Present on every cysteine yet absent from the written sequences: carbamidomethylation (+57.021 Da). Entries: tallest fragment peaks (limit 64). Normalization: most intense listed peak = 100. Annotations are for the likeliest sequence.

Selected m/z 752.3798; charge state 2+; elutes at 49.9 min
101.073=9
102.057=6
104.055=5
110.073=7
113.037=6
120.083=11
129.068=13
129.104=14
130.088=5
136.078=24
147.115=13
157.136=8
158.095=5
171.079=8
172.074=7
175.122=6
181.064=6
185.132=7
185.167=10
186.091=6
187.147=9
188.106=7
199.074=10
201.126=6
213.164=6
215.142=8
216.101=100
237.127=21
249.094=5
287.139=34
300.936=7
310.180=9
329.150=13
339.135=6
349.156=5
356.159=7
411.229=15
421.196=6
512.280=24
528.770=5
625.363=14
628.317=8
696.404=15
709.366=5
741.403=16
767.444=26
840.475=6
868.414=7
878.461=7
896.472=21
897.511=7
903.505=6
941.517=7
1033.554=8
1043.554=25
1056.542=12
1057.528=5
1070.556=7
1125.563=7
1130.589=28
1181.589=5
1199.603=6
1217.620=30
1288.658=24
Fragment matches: 102.057 is Imm-E, 120.083 is Imm-F, 129.104 is y1-H2O, 130.088 is y1-NH3, 136.078 is Imm-Y, 147.115 is y1, 157.136 is int(AL-CO), 158.095 is int(NA-CO), 185.132 is int(AL), 186.091 is int(NA), 187.147 is int(LT-CO), 188.106 is a2, 199.074 is b2-NH3, 215.142 is int(LT), 216.101 is b2, 287.139 is b3, 310.180 is y2, 356.159 is b4-H2O, 411.229 is y3, 512.280 is y4, 625.363 is y5, 696.404 is y6, 767.444 is y7, 1043.554 is y9, 1130.589 is y10, 1199.603 is y11-H2O, 1217.620 is y11, 1288.658 is y12
Call: TNASSFEAALTTYK
Certainty: 0.99
PTMs: none
Formula: C66H102N16O24
Theoretical neutral mass: 1502.7253 Da
Share of listed intensity explained: 63%
Bond coverage: 11 of 13
Order not shown by the fragments: T1-N2, F6-E7

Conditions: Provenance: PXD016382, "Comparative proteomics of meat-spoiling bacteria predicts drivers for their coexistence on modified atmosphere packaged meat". Sample conditions: material: bacterial cells; medium: meat simulation medium; time: exponential growth phase. For digestion, trypsin was used. MS/MS on Q Exactive HF-X, fragmentation by HCD.